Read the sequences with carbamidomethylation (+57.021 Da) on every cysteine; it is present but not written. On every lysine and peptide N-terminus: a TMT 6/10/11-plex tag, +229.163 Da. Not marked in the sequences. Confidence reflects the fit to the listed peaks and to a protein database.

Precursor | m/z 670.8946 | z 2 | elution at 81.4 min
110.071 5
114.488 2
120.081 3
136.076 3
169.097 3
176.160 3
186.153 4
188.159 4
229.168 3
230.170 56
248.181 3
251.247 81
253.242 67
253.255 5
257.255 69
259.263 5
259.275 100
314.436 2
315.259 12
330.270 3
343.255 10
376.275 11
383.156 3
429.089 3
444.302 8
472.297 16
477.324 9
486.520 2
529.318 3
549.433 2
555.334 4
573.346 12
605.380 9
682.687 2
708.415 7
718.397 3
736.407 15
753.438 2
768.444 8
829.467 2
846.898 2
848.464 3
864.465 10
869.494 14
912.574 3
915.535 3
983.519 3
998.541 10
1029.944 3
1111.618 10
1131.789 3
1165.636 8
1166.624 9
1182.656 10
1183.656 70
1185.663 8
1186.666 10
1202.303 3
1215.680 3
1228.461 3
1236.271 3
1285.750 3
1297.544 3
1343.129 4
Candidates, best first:
  IQ[Deamidated]TYQTK (0.99)
Molecular formula: C55[13C]8H103N11[15N]2O18; Precursor mass error: -0.5 ppm; Intensity explained: 28%; Bond coverage: 6 of 6; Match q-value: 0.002; Observed mass: 1339.775 Da; Order not shown by the fragments: none
Ions assigned: 376.275 (y1), 477.324 (y2), 605.380 (y3), 768.444 (y4), 869.494 (y5), 998.541 (y6), 343.255 (b1), 472.297 (b2), 573.346 (b3), 736.407 (b4), 864.465 (b5), 555.334 (b3-H2O), 718.397 (b4-H2O), 315.259 (a1), 444.302 (a2), 708.415 (a4), 136.076 (imm. Y), 230.170 (intact tag)

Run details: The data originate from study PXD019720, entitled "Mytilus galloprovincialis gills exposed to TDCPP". organism=Mytilus galloprovincialis. Experimental condition: run type: fraction series; material: gills; mixed conditions: control, solvent control (acetone) and TDCPP 10 µg/L at 7 and 28 days; extract: high pH reversed-phase peptide fraction; fraction: fraction 7. The peptides result from digestion with trypsin. Instrument used: LTQ Orbitrap Elite.